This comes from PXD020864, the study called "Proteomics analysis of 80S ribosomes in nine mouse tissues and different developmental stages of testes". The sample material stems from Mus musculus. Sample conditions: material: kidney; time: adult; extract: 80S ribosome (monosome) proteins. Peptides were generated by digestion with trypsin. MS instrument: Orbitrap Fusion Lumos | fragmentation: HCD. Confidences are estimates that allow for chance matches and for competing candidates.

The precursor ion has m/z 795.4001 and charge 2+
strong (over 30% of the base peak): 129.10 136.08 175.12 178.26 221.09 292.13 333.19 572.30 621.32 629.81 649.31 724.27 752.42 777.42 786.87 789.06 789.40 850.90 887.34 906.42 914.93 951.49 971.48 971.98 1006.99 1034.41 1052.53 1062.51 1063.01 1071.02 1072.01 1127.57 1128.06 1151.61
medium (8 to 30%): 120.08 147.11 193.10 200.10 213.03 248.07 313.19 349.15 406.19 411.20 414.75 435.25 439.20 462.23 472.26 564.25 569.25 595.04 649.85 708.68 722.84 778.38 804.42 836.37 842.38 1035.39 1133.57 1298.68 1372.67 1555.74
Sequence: GYAFVTFSNKQEAK
Estimated probability: 0.99
Lower-ranked matches: none in contention
Mods: none
Formula: C73H108N18O22
Explained intensity: 28%
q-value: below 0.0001
From protein: APOBEC1 complementation factor (A1cf, Q5YD48)
Protein's organism: Mus musculus
Neutral mass: 1588.786 Da
Residues whose order the peaks leave open: G1-Y2, S8-E12
Labelled peaks:
| m/z | ion |
|---|---|
| 147.11 | y1 |
| 804.42 | y7 |
| 951.49 | y8 |
| 1052.53 | y9 |
| 1151.61 | y10 |
| 1298.68 | y11 |
| 649.85 | y11++ |
| 221.09 | b2 |
| 292.13 | b3 |
| 439.20 | b4 |
| 1372.67 | b12 |
| 129.10 | y1-H2O |
| 621.32 | b6-H2O |
| 193.10 | a2 |
| 411.20 | a4 |
| 349.15 | internal FSN |
| 120.08 | Imm-F |
| 136.08 | Imm-Y |